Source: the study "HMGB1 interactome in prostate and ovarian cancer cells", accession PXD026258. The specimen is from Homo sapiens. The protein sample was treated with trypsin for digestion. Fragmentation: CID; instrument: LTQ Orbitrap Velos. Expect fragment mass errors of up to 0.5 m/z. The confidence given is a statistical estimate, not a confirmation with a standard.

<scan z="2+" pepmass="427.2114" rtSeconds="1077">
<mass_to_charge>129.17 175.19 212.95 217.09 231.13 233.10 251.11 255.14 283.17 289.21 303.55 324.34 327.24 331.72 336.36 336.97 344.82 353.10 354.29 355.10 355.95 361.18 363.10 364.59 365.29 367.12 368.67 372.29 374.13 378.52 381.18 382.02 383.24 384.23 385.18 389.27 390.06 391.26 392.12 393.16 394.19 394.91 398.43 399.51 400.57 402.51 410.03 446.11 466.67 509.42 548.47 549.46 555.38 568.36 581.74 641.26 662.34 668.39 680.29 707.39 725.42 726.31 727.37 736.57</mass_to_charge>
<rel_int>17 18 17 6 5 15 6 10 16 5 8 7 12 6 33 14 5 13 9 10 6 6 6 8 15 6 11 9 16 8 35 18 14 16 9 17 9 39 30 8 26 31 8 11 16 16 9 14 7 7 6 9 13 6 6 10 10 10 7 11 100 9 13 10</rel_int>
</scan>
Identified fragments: 725.42 is y6 | 381.18 is b3 +QDH | 129.17 is y1-H2O | 327.24 is y3-H2O | 363.10 is b3-H2O | 353.10 is a3 | 707.39 is b6 or y6-H2O | 726.31 is y6 isotope
Peptide: QDHQTPK (30%) or KGNYSER (20%)